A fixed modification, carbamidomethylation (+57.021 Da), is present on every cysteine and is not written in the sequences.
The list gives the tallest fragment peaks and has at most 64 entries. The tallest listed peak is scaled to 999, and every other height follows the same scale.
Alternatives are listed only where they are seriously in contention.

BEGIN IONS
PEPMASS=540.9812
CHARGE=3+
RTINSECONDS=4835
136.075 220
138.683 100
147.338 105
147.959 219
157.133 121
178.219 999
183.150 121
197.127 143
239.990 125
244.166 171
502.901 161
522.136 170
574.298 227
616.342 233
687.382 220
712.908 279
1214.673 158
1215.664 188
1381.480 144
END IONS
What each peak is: y2 (244.166), y5 (574.298), y6 (687.382), y9 (1214.673), y11++ (712.908), b2 (197.127)
Putative peptide: VPPLVWK[GG]LGWSPK
Reliability: 90%
Modifications: a diglycine remnant of ubiquitin on K7; Molecular formula: C80H121N19O17; Calculated monoisotopic mass: 1619.9188 Da; Precursor error: +1.8 ppm; Matched intensity: 29%; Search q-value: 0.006; Precursor neutral mass: 1619.922 Da

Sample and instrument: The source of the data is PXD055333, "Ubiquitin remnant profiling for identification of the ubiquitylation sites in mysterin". The sample is from Homo sapiens. Experimental condition: strain: HEK293T; material: cells; genotype: mysterin wild type overexpression; extract: K-ε-GG ubiquitin remnant peptide enrichment. Proteolytic enzyme: trypsin. Instrument: Orbitrap Fusion Lumos, HCD.